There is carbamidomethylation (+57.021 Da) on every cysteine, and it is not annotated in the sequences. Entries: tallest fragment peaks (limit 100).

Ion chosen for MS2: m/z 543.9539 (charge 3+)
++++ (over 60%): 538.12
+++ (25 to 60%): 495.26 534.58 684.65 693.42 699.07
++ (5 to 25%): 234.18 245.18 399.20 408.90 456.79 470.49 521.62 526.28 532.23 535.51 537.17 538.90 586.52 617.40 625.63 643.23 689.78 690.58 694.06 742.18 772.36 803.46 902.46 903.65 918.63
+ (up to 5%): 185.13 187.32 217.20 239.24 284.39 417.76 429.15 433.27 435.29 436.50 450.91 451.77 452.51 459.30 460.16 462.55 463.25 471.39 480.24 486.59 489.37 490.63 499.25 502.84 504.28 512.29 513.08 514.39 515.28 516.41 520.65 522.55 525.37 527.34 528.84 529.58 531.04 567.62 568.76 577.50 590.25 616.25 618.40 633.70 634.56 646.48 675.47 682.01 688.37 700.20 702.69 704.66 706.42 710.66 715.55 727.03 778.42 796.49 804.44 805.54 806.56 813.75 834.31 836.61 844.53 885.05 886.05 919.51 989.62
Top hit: FPTLVTHQETLESK (0.99)
PTMs: none; Chemical formula: C73H116N18O24; Error: -0.7 ppm; Matched intensity: 50%; Bonds covered: 8 of 13; Residues whose order the peaks leave open: T6-H7, E9-E12, S13-K14
What each peak is: y2+ 234.18, b2+ 245.18, y12-H2O+++ 456.79, y13+++ 495.26, y9++ 537.17, parent-H2O+++ 538.12, y10++ 586.52, y11++ 643.23, y12-H2O++ 684.65, y6-H2O+ 688.37, y12++ 693.42, b12++ 699.07, y6+ 706.42, y13++ or b13++ 742.18, b7+ 796.49

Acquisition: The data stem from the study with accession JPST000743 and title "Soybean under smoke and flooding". Experimental condition: organism: Glycine max. Protease for the digest: trypsin. Note that the instrument was LTQ Orbitrap. The fragment scans are low resolution (about ±0.5 m/z).